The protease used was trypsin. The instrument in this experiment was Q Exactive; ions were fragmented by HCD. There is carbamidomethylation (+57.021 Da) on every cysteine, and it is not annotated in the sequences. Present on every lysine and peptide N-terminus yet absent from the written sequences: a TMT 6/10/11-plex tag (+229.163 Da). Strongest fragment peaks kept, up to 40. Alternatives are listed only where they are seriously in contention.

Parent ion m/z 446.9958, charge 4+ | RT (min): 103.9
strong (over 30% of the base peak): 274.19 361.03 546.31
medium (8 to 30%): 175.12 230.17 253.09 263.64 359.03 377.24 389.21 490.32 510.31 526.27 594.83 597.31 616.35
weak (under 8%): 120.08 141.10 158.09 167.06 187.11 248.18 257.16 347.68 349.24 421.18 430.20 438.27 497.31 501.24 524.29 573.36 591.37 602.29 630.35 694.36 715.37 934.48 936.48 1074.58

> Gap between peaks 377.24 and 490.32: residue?
Taking the difference yields 113.08, in agreement with leucine or isoleucine (L/I), residue mass 113.08.

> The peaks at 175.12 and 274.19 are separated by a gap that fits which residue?
Subtraction gives 99.07, which matches the residue mass of valine (V) (99.07).

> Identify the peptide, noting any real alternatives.
FLTAGRTDPAHDVR 99%

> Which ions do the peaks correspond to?
120.08 = immonium F, 158.09 = y1-NH3, 175.12 = y1, 230.17 = intact tag, 253.09 = internal HD, 257.16 = y2-NH3, 263.64 = y4++, 274.19 = y2, 347.68 = y6++, 349.24 = a1, 377.24 = b1, 389.21 = y3, 421.18 = internal DPAH, 430.20 = internal GRTD, 438.27 = b6++, 490.32 = b2, 526.27 = y4, 546.31 = b8++, 573.36 = b3-H2O, 591.37 = b3, 594.83 = b9++, 597.31 = y5, 630.35 = b10++, 694.36 = y6, 1074.58 = b8-NH3

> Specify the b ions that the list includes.
b1, b2, b3, b6, b8, b9 and b10.

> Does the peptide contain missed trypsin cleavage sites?
1, namely after R6.

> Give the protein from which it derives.
Collagen alpha-1(VI) chain (COL6A1, P12109), residues 859 to 872.